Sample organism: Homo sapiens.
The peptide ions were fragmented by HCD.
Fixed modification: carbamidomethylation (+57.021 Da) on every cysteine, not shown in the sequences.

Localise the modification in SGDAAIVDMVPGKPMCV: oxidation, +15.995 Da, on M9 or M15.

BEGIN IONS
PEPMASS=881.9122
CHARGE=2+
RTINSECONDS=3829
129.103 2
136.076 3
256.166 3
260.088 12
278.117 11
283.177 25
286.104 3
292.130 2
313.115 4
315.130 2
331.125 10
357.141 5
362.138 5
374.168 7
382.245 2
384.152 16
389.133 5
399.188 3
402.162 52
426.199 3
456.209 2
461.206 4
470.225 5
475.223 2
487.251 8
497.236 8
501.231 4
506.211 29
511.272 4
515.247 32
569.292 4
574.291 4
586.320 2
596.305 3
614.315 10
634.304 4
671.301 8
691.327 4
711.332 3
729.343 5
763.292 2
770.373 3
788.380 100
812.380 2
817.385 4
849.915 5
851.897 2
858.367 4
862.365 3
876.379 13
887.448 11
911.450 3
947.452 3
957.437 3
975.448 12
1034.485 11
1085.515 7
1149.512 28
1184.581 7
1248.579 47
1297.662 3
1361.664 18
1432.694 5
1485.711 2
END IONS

What is seen for y4 at 506.211, y7 at 788.380 and b9 at 876.379 fits M9 and does not fit M15. The residue carrying it is M9: SGDAAIVDM(ox)VPGKPMCV.

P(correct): 99%
Fragment ions: y7 (788.380), b5 (402.162), y11 (1248.579), b6 (515.247), y4 (506.211), y10 (1149.512), int PGK (283.177), y12 (1361.664), b5-H2O (384.152), b9 (876.379), b10 (975.448), b3 (260.088), y8 (887.448), y9 (1034.485), y2 (278.117), b4 (331.125), b7 (614.315), a6 (487.251), b6-H2O (497.236), int PGKPMC (671.301), y11-CH4SO (1184.581), y10-CH4SO (1085.515), a5 (374.168), precursor-CH4SO²⁺ (849.915), int VDM(ox) (362.138), b8 (729.343), int PMC (389.133), y13 (1432.694), y5 (634.304), y6 (691.327), b4-H2O (313.115), int PGKPM (511.272), int VDM(ox)V (461.206), b9-H2O (858.367), int AAI (256.166), b10-CH4SO (911.450), a10 (947.452), y12-CH4SO (1297.662), b10-H2O (957.437), b7-H2O (596.305), b8-H2O (711.332), int IVDM(ox) (475.223), b9-CH4SO (812.380), int VPGK (382.245), b15 (1485.711), int GDAA (315.130), a7 (586.320)